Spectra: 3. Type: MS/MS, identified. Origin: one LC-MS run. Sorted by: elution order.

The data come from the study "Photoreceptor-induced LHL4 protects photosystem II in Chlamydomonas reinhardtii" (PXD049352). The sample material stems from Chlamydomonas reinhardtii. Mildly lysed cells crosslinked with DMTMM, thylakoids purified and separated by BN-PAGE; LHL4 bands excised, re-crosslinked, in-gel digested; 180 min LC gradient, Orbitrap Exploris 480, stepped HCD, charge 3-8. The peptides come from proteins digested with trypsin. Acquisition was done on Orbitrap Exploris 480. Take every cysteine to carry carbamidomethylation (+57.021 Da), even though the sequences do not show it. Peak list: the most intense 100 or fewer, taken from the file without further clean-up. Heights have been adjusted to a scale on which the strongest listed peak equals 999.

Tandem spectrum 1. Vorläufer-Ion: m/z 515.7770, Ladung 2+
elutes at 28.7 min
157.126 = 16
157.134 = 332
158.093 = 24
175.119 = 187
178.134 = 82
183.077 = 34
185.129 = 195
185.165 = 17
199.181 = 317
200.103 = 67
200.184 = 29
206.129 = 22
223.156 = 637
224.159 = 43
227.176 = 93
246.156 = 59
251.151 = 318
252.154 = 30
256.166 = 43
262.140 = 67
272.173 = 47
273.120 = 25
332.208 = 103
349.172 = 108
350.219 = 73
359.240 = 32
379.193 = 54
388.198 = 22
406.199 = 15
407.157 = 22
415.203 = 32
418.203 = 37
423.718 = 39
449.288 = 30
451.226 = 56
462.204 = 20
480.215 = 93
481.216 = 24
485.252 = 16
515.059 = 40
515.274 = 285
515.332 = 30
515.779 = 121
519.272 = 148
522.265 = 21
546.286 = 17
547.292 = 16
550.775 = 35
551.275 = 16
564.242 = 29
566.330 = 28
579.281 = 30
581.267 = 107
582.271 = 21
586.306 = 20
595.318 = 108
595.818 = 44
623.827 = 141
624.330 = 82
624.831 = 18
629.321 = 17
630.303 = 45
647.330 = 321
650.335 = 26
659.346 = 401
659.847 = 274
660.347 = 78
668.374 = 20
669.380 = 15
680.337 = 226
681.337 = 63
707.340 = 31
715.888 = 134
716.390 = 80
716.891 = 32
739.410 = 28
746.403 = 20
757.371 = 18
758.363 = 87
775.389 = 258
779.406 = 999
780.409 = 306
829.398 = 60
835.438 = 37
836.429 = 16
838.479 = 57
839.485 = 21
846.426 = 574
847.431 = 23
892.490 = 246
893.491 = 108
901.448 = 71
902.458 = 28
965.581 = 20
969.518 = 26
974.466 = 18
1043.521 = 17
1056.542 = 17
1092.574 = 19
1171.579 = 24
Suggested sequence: ALAQQCLAR
P(correct): 0.99
Neutral mass: 1029.539 Da
Order not fixed by the main ion series: A1-L2
What each peak is: 157.134 is a2, 158.093 is y1-NH3, 175.119 is y1, 185.129 is b2, 246.156 is y2, 256.166 is b3, 359.240 is y3, 388.198 is y6^2+, 415.203 is y7-NH3^2+, 423.718 is y7^2+, 515.779 is precursor^2+, 519.272 is y4, 630.303 is y5-NH3, 647.330 is y5, 758.363 is y6-NH3, 775.389 is y6, 829.398 is y7-NH3, 846.426 is y7, 847.431 is y7 isotope
Apparently also in the isolation window: IIAGPEKKGAVMSDK, 3+, precursor 515.29. Ions: 227.176 is b2, 262.140 is y2, 349.172 is y3, 480.215 is y4, 579.281 is y5, 707.340 is y7, 835.438 is y8, 965.581 is b10, 1092.574 is y10

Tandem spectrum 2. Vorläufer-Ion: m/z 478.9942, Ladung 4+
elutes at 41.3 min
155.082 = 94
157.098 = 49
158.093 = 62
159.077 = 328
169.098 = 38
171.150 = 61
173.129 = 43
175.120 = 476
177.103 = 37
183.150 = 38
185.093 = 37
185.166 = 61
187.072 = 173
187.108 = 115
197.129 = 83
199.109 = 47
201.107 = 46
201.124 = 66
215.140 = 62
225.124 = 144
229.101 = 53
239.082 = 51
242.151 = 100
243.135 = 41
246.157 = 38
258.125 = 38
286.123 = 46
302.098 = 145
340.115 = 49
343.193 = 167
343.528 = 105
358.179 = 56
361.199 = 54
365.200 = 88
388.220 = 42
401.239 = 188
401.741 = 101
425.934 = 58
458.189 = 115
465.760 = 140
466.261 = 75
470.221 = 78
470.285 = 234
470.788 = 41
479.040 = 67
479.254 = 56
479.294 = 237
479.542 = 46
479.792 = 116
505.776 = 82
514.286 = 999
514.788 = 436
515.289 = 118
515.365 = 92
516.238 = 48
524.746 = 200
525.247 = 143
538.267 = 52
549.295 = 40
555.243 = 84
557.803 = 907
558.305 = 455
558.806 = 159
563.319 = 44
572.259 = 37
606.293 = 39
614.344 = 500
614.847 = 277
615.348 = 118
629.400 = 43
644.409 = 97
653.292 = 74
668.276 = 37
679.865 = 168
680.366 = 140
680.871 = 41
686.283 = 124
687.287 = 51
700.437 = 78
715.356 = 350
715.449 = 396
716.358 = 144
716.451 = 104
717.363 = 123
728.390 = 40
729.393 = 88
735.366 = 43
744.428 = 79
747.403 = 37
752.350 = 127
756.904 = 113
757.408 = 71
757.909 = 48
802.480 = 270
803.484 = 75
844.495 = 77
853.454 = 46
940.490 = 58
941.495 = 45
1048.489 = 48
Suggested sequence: DADVGPMISPEAKARAER
P(correct): 0.99
Neutral mass: 1911.948 Da
Order not fixed by the main ion series: D1-A2, A12-E17
What each peak is: 155.082 is internal GP, 157.098 is internal VG, 158.093 is y1-NH3, 159.077 is a2, 173.129 is internal IS-CO, 175.120 is y1, 185.093 is internal SP, 187.072 is b2, 201.107 is internal PM-CO, 201.124 is internal IS, 229.101 is internal PM, 286.123 is internal GPM, 302.098 is b3, 343.193 is y9^3+, 343.528 is y9^3+ isotope, 401.239 is y7^2+, 401.741 is y7^2+ isotope, 458.189 is b5, 465.760 is y8^2+, 466.261 is y8^2+ isotope, 505.776 is y9-NH3^2+, 514.286 is y9^2+, 514.788 is y9^2+ isotope, 515.289 is y9^2+ 2nd isotope, 549.295 is y10-NH3^2+, 555.243 is b6, 557.803 is y10^2+, 558.305 is y10^2+ isotope, 558.806 is y10^2+ 2nd isotope, 614.344 is y11^2+, 614.847 is y11^2+ isotope, 615.348 is y11^2+ 2nd isotope, 668.276 is b7-H2O, 679.865 is y12^2+, 680.366 is y12^2+ isotope, 680.871 is y12^2+ 2nd isotope, 686.283 is b7, 687.287 is b7 isotope, 728.390 is y13^2+, 756.904 is y14^2+, 757.408 is y14^2+ isotope, 757.909 is y14^2+ 2nd isotope

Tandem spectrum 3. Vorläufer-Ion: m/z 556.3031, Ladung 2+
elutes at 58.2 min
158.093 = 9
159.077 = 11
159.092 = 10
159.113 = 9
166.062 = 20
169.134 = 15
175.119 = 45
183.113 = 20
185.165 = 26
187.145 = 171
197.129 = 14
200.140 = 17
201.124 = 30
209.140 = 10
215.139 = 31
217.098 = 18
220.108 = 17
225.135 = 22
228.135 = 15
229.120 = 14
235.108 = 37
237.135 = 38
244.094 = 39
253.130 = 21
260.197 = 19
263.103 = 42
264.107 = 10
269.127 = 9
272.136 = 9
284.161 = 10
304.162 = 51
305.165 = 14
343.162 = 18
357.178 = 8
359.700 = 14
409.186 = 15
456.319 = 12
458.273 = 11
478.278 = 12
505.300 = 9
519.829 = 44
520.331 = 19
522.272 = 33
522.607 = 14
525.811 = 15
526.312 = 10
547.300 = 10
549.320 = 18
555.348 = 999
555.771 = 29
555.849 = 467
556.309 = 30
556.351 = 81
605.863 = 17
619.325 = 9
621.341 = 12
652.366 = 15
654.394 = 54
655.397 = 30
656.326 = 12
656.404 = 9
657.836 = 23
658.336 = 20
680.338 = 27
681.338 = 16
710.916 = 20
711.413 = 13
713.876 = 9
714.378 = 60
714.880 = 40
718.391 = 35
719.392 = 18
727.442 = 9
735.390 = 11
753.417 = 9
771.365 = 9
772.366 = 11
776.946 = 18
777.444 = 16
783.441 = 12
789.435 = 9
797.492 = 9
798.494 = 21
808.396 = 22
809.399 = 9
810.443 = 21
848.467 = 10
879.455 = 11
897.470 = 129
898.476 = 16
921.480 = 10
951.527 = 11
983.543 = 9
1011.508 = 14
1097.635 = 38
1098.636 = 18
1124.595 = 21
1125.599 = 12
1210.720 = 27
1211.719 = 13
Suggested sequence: TLSGTFSSALK
P(correct): 0.99
Neutral mass: 1110.592 Da
Order not fixed by the main ion series: T1-L2, S7-A9, L10-K11
What each peak is: 187.145 is a2, 197.129 is b2-H2O, 215.139 is b2, 260.197 is y2, 284.161 is b3-H2O, 505.300 is y5, 547.300 is precursor-H2O^2+, 652.366 is y6, 753.417 is y7, 810.443 is y8, 879.455 is y9-H2O, 897.470 is y9, 898.476 is y9 isotope